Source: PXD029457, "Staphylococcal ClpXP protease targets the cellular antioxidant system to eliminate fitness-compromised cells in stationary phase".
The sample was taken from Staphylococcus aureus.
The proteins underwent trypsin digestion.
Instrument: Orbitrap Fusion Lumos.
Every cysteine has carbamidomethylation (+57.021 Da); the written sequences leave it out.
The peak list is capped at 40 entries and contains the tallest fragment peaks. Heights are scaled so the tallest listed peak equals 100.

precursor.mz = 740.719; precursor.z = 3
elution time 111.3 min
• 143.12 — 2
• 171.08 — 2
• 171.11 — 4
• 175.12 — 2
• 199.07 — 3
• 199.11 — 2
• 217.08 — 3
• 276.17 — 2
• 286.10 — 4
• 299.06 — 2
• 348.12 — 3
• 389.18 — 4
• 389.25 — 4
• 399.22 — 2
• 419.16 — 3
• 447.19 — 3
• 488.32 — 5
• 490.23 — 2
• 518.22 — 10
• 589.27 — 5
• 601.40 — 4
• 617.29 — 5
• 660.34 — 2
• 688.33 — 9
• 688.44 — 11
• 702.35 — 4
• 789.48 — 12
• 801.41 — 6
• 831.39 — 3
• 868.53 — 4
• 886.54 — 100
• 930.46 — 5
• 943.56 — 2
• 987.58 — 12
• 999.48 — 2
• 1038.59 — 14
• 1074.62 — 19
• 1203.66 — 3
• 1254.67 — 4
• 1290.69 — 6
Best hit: VAW[+31.9898]EVALESESTPTSLVLTR, probability 0.90
PTMs: dioxidation on W3
Formula: C97H158N24O35
Calculated mass: 2219.1321 Da
Bonds covered: 18 of 19
Neutral mass: 2219.135 Da
Order not fixed by the main ion series: V1-A2
Annotated peaks:
• 143.12 — 2 = a_2+
• 171.08 — 2 = n/a
• 171.11 — 4 = b_2+
• 175.12 — 2 = y_1+
• 199.07 — 3 = internal ES-H2O
• 199.11 — 2 = internal TP
• 217.08 — 3 = internal ES
• 276.17 — 2 = y_2+
• 286.10 — 4 = n/a
• 299.06 — 2 = n/a
• 348.12 — 3 = internal W[+31.9898]E
• 389.18 — 4 = b_3+
• 389.25 — 4 = y_3+
• 399.22 — 2 = internal PTSL
• 419.16 — 3 = internal AW[+31.9898]E
• 447.19 — 3 = internal W[+31.9898]EV
• 488.32 — 5 = y_4+
• 490.23 — 2 = a_4+
• 518.22 — 10 = b_4+
• 589.27 — 5 = n/a
• 601.40 — 4 = y_5+
• 617.29 — 5 = b_5+
• 660.34 — 2 = a_6+
• 688.33 — 9 = b_6+
• 688.44 — 11 = y_6+
• 702.35 — 4 = n/a
• 789.48 — 12 = y_7+
• 801.41 — 6 = b_7+
• 831.39 — 3 = n/a
• 868.53 — 4 = y_8-H2O+
• 886.54 — 100 = y_8+
• 930.46 — 5 = b_8+
• 943.56 — 2 = n/a
• 987.58 — 12 = y_9+
• 999.48 — 2 = b_9-H2O+
• 1038.59 — 14 = n/a
• 1074.62 — 19 = y_10+
• 1203.66 — 3 = y_11+
• 1254.67 — 4 = n/a
• 1290.69 — 6 = y_12+